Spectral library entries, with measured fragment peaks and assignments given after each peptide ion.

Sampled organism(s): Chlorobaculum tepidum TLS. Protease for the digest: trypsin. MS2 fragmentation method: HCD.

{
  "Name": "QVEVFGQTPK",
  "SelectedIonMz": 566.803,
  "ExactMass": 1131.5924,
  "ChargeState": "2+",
  "peak_mz": [182.092,182.128,183.112,187.071,191.118,200.103,200.139,201.123,210.124,211.107,216.097,217.082,219.112,226.154,228.134,229.118,244.165,245.076,276.134,287.135,294.148,310.151,312.155,333.155,339.166,340.150,344.145,345.213,357.177,368.156,377.218,381.188,411.225,434.204,437.216,438.209,438.235,441.216,448.256,477.242,530.294,539.258,548.246,548.795,557.799,576.310,600.323,650.263,659.350,663.348,671.423,677.362,689.394,727.344,758.449,770.380,776.430,788.462,849.409,887.462,905.473,913.408,914.411,920.448],
  "intensity": [92,47,94,21,82,12,64,21,26,34,12,13,35,18,17,10,85,46,17,12,18,74,11,15,29,34,29,26,12,13,16,54,13,12,11,80,11,15,11,28,51,84,10,12,44,31,11,11,18,16,10,100,32,18,24,12,40,20,36,16,69,15,19,12],
  "annotation": ["","","","","","","a2","","b2-H2O","b2-NH3","","","","y2-H2O","b2","","y2","","","int. GQT","","","","int. FGQ","b3-H2O","b3-NH3","","y3","b3","","","","","int. FGQT","","","b4-H2O","","","","y5","","","","precursor-H2O^2","","","","y6-H2O","","","y6","","","","b7-H2O","y7","","","y8-H2O","y8","","",""]
}
Certainty: 0.99

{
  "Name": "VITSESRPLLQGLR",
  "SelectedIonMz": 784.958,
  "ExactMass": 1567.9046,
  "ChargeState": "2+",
  "peak_mz": [185.165,196.237,213.160,215.139,227.114,271.176,283.144,299.171,300.119,314.208,328.198,345.225,383.229,443.188,456.258,468.291,473.283,512.274,520.323,544.239,584.844,586.367,628.358,670.370,678.883,744.878,745.427,753.954,762.453,762.948,766.950,767.445,769.954,773.415,775.954,779.477,796.504,796.588,878.412,884.484,902.479,935.578,983.551,1012.544,1022.609,1069.562,1096.636,1108.643,1151.653,1182.641,1196.694,1221.667,1224.694,1238.685,1253.722,1281.716,1296.726,1314.733,1321.720,1339.731,1366.803,1394.799,1412.811,1452.814],
  "intensity": [84,5,44,5,6,5,5,5,10,11,7,12,7,4,7,5,10,4,71,6,5,7,7,7,16,7,5,6,4,24,5,8,10,23,63,9,100,5,6,7,6,10,7,5,34,6,8,4,22,5,8,4,13,45,4,17,17,5,10,88,35,27,15,7],
  "annotation": ["a2","","b2","int. IT","","y2-NH3","","int. LQG","","b3","y3-NH3","y3","b4-H2O","","y4-NH3","y8-NH3^2","y4","b5-H2O","y9^2","","y10^2","y5","y11^2","y12-NH3^2","y12^2","","","","","","","","","b7","precursor-H2O^2","y7-NH3","y7","","","","","y8-NH3","b9","","y9-NH3","","b10","","y10-NH3","","a11","","b11","y11-NH3","a12","b12","","","","y12-NH3","a13","b13","","y13-NH3"]
}
Certainty: 0.99

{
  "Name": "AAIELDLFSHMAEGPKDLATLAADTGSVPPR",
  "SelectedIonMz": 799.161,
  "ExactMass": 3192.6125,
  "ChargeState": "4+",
  "peak_mz": [183.149,185.128,187.144,201.123,211.144,215.139,217.082,228.098,229.118,233.165,243.133,255.145,256.165,258.108,268.165,272.172,343.125,352.198,357.213,358.160,369.225,385.209,468.293,555.325,582.322,612.347,626.350,674.811,683.373,695.394,713.395,771.488,810.410,812.411,828.422,842.413,855.432,881.449,899.459,913.444,952.489,969.984,970.494,975.989,992.005,996.538,1002.503,1005.503,1011.510,1030.969,1044.482,1047.023,1056.032,1097.564,1103.565,1104.060,1112.568,1173.526,1228.601,1238.598,1251.560,1299.644,1428.685,1485.708],
  "intensity": [8,6,6,9,10,11,10,6,7,5,14,7,18,5,5,5,6,24,6,7,100,22,19,30,7,71,6,6,14,5,37,11,14,6,35,6,5,14,27,8,13,7,20,5,5,6,5,10,5,5,6,24,8,7,6,8,8,6,12,5,6,16,27,17],
  "annotation": ["","int. AI","int. TL-CO","int. LD-CO","","int. TL","int. DT","","int. LD","","int. IE","y2-NH3","b3","int. AEG","","y2","","y3-NH3","a4","int. ELD","y3","b4","y4","y5","","y6","int. PKDLAT","","","","y7","","y8-H2O","","y8","","","y9-H2O","y9","b17^2","y10-H2O","b18^2","y10","","","","","b19^2","","","","b20-H2O^2","b20^2","b10","b21-H2O^2","b21-NH3^2","b21^2","","b11","","","b12","b13","b14"]
}
Certainty: 0.99

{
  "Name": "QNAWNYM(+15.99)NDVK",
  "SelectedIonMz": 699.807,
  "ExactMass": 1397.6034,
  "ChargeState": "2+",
  "peak_mz": [188.037,198.087,202.051,205.064,225.098,226.082,239.151,240.134,243.109,244.165,246.181,249.160,258.144,262.085,276.155,296.138,315.202,354.160,359.136,360.188,365.370,414.272,438.176,556.259,558.289,565.707,571.358,600.273,622.286,635.322,636.310,658.802,659.249,671.348,675.343,681.398,702.367,785.347,817.395,835.400,899.393,953.596,975.463,1021.472,1205.969],
  "intensity": [32,14,14,20,22,34,16,14,24,15,16,15,13,13,19,15,22,17,19,13,12,20,19,20,15,14,32,100,22,29,41,25,15,27,14,25,86,20,26,20,35,14,21,29,18],
  "annotation": ["","","","","b2-H2O","b2-NH3","","","b2","","y2","","","","","b3-H2O","","","","","","","","","y5-CH4SO","","","","y5","","","","","","","","","y6","","y7-CH4SO","y7","","","y8-CH4SO",""]
}
Certainty: 0.99